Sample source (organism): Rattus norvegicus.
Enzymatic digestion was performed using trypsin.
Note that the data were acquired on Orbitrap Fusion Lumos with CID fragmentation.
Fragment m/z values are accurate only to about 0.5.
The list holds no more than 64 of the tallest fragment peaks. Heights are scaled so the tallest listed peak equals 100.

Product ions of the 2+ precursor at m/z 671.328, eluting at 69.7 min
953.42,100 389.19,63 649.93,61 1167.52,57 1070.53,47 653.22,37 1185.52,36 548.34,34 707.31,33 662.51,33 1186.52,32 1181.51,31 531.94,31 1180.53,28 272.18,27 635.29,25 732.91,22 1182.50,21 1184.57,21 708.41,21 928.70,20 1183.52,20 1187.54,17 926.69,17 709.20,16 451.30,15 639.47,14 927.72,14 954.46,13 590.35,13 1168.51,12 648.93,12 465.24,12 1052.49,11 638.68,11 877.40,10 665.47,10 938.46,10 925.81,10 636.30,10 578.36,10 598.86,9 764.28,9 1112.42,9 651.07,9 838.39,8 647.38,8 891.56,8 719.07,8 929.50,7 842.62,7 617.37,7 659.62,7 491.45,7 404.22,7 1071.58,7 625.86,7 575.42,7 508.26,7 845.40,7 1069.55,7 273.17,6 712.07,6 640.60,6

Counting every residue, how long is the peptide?
The peptide is 8 residues long.

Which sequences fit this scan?
(tmtpro)-C(cam)LEMDVDR
Certainty: 0.99

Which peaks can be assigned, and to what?
y2-H2O 272.18
y3 389.19
b1 465.24
b2 578.36
y5-H2O 617.37
y5 635.29
y5 isotope 636.30
prec-H2O 2+ 662.51
b3 707.31
y6 764.28
b4 838.39
y7 877.40
b5 953.42
b5 isotope 954.46
b6 1052.49
b7 1167.52
b7 isotope 1168.51

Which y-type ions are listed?
y3, y5, y6 and y7.

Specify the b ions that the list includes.
b1, b2, b3, b4, b5, b6 and b7.